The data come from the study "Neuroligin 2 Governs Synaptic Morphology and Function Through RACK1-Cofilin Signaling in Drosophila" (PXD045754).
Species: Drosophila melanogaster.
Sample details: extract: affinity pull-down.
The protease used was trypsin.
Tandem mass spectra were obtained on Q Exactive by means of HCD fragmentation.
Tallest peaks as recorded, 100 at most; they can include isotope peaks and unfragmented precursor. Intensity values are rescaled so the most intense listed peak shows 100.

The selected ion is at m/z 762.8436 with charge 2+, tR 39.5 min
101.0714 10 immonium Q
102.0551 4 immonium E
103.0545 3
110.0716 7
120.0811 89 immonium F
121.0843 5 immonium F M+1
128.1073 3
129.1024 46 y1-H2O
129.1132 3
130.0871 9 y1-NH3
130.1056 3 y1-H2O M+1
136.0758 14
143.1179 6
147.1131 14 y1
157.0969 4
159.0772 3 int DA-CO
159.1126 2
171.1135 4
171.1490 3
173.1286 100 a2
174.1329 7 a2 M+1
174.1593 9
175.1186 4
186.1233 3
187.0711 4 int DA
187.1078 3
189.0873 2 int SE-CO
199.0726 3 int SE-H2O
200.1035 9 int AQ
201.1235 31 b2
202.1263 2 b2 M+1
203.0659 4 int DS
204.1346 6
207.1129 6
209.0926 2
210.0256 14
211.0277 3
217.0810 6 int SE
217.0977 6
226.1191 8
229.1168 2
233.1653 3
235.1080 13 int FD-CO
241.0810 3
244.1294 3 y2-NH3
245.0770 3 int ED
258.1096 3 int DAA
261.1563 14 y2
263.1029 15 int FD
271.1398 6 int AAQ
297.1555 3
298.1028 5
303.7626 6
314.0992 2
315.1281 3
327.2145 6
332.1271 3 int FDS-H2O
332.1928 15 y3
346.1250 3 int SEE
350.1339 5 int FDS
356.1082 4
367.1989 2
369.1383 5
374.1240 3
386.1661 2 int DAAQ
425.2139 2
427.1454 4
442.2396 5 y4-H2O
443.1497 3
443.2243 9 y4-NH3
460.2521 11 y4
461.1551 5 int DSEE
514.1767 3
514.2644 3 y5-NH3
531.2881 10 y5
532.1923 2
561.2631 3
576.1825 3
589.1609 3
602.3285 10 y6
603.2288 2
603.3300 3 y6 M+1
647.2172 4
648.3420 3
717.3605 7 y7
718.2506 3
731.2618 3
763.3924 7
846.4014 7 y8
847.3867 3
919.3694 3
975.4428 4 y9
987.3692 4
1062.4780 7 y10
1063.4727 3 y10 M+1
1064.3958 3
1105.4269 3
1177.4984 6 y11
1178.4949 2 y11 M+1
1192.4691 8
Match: SLFDSEEDAAQANK 0.99
Molecular formula: C63H97N17O27 | Precursor mass error: -0.9 ppm | Matched intensity: 70% | Measured neutral mass: 1523.673 Da | Residues the ladder does not order: S1-L2